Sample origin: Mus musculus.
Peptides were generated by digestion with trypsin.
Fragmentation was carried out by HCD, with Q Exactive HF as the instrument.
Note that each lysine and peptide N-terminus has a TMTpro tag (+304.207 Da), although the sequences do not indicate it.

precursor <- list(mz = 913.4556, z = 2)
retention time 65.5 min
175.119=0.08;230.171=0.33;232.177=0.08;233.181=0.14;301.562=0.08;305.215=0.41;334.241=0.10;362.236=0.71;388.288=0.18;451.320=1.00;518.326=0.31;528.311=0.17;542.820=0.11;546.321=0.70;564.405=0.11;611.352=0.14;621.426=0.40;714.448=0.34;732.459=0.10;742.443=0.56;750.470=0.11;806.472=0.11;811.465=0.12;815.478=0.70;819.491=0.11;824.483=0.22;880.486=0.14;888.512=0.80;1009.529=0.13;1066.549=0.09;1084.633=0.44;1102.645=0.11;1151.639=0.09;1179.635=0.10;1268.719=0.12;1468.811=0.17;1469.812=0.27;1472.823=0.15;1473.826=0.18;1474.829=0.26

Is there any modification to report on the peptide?
Modified: yes (phosphorylation on S6 and phosphorylation on S7).

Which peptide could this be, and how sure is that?
GPSPVS(ph)S(ph)EGIK
Probability correct: 0.95

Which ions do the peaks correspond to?
305.215: whole tag, 334.241: a_1+, 362.236: b_1+, 451.320: y_1+, 518.326: a_3+, 528.311: b_3-H2O+, 546.321: b_3+, 564.405: y_2+, 621.426: y_3+, 714.448: a_5+, 732.459: y_4-H2O+, 742.443: b_5+, 750.470: y_4+, 811.465: b_6-H3PO4+, 819.491: y_5-H3PO4+

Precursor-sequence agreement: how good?
Calc. m/z 913.4533, error +2.5 ppm.

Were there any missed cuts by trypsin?
Count: 0.

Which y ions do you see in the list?
y1, y2, y3 and y4.

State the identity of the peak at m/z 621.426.
m/z 621.426 is y_3+: the last 3 residues (GIK), charge 1+.